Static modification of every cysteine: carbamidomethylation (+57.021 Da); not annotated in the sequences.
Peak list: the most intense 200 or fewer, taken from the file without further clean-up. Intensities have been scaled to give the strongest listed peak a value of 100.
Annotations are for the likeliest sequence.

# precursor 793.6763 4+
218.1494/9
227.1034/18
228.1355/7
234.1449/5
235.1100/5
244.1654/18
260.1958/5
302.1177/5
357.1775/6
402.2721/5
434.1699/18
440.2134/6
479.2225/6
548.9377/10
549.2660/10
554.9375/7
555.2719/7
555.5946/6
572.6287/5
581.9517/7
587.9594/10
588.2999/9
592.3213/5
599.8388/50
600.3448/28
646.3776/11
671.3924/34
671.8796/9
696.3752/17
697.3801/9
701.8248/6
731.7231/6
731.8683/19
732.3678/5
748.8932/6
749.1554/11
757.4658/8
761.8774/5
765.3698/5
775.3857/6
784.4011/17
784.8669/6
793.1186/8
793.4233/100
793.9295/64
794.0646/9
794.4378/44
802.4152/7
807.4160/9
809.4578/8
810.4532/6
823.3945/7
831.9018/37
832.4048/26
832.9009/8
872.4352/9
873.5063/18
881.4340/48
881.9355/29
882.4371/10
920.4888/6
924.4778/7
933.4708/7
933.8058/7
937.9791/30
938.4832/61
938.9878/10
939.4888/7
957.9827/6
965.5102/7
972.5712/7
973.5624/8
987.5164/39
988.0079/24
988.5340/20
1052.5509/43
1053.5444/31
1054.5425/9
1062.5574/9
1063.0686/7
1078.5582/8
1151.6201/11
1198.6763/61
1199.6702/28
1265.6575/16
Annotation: 234.1449: y2 +SK, 646.3776: y6, 873.5063: y8 +NL, 972.5712: y9 +V, 1198.6763: y11 +PE, 599.8388: y11^2, 831.9018: b14^2, 554.9375: b14^3, 881.4340: b15^2 +V, 587.9594: b15^3, 937.9791: b16^2 +L, 987.5164: b17^2 +V, 823.3945: b14-17^2, 872.4352: b15-18^2, 440.2134: internal PEVN, 555.2719: b14^3 13C, 600.3448: y11^2 13C, 832.4048: b14^2 13C, 832.9009: b14^2 13C2, 881.9355: b15^2 13C, 882.4371: b15^2 13C2, 938.4832: b16^2 13C, 938.9878: b16^2 13C2, 939.4888: b16^2 13C3, 1199.6702: y11 13C
Sequence: EIVEHLSERGHDIM[Oxidation]VLVPEVNLLLGESK (prob. 90%)
Formula: C139H231N37O45S; Theoretical neutral mass: 3170.6645 Da; Matched intensity: 41%; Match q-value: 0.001; Precursor neutral mass: 3170.676 Da; Order not shown by the fragments: E1-M14, P18-E19, N21-L22, L23-E26, S27-K28

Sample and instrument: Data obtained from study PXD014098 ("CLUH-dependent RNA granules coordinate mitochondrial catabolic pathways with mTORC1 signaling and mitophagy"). The sample originates from Mus musculus. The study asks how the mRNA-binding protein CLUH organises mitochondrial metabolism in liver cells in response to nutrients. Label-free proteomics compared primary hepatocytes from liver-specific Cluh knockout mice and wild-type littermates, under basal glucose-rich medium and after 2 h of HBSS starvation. Conditions of this sample: material: primary hepatocytes; genotype: liver-specific Cluh knockout. The digesting enzyme was trypsin. Mass spectrometer Q Exactive, fragmentation HCD.